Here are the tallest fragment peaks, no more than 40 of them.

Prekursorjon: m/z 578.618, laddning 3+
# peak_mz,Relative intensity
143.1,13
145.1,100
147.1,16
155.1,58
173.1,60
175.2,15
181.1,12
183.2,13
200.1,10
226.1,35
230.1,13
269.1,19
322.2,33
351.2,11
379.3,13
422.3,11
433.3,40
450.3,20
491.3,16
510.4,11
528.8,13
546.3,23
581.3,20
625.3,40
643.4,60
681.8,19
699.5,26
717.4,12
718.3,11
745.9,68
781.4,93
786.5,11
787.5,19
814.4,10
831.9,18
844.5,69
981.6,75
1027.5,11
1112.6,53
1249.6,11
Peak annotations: 145.1 a2, 781.4 y16^2, 981.6 y10, 844.5 y9, 745.9 y15^2, 173.1 b2, 643.4 y6, 155.1 b2-H2O, 1112.6 y11, 433.3 y4, 625.3 y12^2, 226.1 b3-H2O, 322.2 y6^2 or y10-H2O^3, 546.3 y5, 787.5 y8, 681.8 y13^2, 831.9 y17^2, 491.3 y10^2, 175.2 y1, 717.4 y14^2, 1249.6 y12
ID: ATAGALHMHGGSPIGNSR
Probability: 99%
Formula: C71H116N26O23S
Calculated mass: 1732.8427 Da
Matched intensity: 78%
Cleavages seen: 14 of 17
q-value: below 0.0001
Taxon: Prymnesium parvum
Residues whose order the peaks leave open: G11-S12, G15-S17

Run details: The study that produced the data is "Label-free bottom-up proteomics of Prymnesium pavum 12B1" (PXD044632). The sample was obtained from Prymnesium parvum. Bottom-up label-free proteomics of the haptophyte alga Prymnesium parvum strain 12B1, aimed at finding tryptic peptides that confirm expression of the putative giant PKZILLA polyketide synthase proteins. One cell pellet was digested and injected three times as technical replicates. Conditions of this sample: strain: 12B1; material: lyophilized cell pellet; extract: tryptic peptides (urea/SDS lysate). Enzymatic digestion was performed using trypsin. Spectra were recorded on Orbitrap Fusion using HCD fragmentation. Fragment m/z values are accurate only to about 0.5.